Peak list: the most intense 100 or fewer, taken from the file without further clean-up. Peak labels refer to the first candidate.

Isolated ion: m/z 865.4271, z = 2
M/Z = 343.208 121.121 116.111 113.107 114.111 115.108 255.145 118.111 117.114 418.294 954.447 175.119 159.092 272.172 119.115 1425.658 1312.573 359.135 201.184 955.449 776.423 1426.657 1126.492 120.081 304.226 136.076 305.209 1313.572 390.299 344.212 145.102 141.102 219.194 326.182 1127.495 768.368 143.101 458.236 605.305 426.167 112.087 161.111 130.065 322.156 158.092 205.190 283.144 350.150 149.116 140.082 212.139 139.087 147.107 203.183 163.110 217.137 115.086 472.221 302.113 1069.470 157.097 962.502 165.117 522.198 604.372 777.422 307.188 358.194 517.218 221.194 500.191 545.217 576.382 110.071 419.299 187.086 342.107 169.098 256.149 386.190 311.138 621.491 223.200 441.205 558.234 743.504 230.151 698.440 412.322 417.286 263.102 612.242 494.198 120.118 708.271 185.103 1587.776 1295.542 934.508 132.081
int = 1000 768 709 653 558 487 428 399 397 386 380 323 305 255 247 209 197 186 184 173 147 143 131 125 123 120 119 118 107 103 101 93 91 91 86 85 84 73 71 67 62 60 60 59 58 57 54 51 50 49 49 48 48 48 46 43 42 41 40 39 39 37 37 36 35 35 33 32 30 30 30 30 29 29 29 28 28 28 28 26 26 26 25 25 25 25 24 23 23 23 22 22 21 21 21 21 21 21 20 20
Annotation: y1 175.12, y2 272.17, y3 343.21, y4 458.24, y5 605.31, y6 768.37, y7 954.45, y8 1069.47, y9 1126.49, y10 1312.57, b1 418.29, b2 604.37, b4 776.42, b5 962.50, y1-NH3 158.09, y2-NH3 255.15, y3-NH3 326.18, y4-NH3 441.21, y10-NH3 1295.54, a1 390.30, a2 576.38, a5 934.51, int. AP-CO 141.10, int. AP 169.10, int. FD 263.10, int. YF-CO 283.14, int. DW 302.11, int. YF 311.14, int. WY-CO 322.16, int. WY 350.15, int. WGD 359.14, int. YFD 426.17, int. GDWY 522.20, int. WGDW 545.22, int. DWYF 612.24, immonium R-NH3 112.09, immonium Y 136.08, immonium W 159.09, reporter 113.11, reporter 114.11, reporter 115.11, reporter 116.11, reporter 117.11, reporter 118.11, reporter 119.12, reporter 120.12, reporter 121.12, y2-NH3 13C 256.15, y3 13C 344.21, b1 13C 419.30, b4 13C 777.42, y7 13C 955.45, y9 13C 1127.50, y10 13C 1313.57
Possible sequences:
- (itraq8)-LWGDWYFDAPR, 90%
Mods: an iTRAQ 8-plex tag on the N-terminus
Formula: C77[13C]7H112N19[15N]O20
Share of listed intensity explained: 80%
Organism: Phaeodactylum tricornutum

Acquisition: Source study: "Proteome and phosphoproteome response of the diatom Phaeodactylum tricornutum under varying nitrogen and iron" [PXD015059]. The sample originates from Phaeodactylum tricornutum. Recorded for this sample: material: cells. Protein digestion was performed with trypsin. What were the spectra measured on? LTQ Orbitrap Velos.